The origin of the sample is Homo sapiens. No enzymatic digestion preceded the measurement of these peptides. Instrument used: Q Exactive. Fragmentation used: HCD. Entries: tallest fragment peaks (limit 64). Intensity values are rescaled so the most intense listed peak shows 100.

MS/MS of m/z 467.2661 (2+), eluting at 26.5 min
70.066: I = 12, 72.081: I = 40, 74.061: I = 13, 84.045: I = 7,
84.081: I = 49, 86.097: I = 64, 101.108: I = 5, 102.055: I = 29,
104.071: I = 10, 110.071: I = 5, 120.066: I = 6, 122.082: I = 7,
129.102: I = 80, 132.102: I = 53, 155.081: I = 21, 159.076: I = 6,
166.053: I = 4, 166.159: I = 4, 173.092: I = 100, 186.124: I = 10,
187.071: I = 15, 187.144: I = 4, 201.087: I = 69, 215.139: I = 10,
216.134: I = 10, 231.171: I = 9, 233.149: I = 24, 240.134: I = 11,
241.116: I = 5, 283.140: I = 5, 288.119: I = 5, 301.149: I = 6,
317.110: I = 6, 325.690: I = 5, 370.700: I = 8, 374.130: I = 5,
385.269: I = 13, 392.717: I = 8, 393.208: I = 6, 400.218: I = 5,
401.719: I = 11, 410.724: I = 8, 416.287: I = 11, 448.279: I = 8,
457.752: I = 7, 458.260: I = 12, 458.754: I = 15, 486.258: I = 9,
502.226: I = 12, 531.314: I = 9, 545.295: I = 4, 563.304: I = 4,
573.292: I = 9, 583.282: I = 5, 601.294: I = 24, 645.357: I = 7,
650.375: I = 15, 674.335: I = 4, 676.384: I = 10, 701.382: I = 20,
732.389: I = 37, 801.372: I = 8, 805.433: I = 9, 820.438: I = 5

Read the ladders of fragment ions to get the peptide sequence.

The precursor at m/z 467.2661, charge 2+, has a neutral mass of 932.518 Da.

y series, reading in from the C-terminus, initial value water plus a proton (19.018):
y1 132.102: +113.084 = L/I
y2 233.149: +101.047 = T
y4 448.279: +215.130 = a gap that may be K + S (this step gives no order)
y5 563.304: +115.025 = D
y6 676.384: +113.080 = L/I
y7 805.433: +129.049 = E
Remainder from the last y ion to MH+: 128.09 = K

b series (read from the N-terminus; start 1.007, a proton):
b? 486.258: +485.251 = a gap (residues unknown)
b? 573.292: +87.034 = S
b? 701.382: +128.090 = K
Mass difference, last b ion to MH+ minus H2O: 214.13 = a gap that may be L/I + T (this step gives no order)

The spectrum matches KELDSKTI, whose calculated mass is 932.518 Da. The masses do not tell L from I, so that choice is not read from the ladders.

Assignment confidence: secure
Explained peaks: 74.061 imm(T), 84.045 imm(E-H2O), 84.081 imm(K-NH3), 86.097 imm(L/I), 101.108 a1, 102.055 imm(E), 132.102 y1, 215.139 y2-H2O, 233.149 y2, 240.134 b2-H2O, 241.116 b2-NH3, 392.717 b7-H2O²⁺, 393.208 b7-NH3²⁺, 401.719 b7²⁺, 448.279 y4, 458.260 precursor-H2O²⁺, 458.754 precursor-NH3²⁺, 486.258 b4, 545.295 y5-H2O, 563.304 y5, 573.292 b5, 676.384 y6, 701.382 b6, 805.433 y7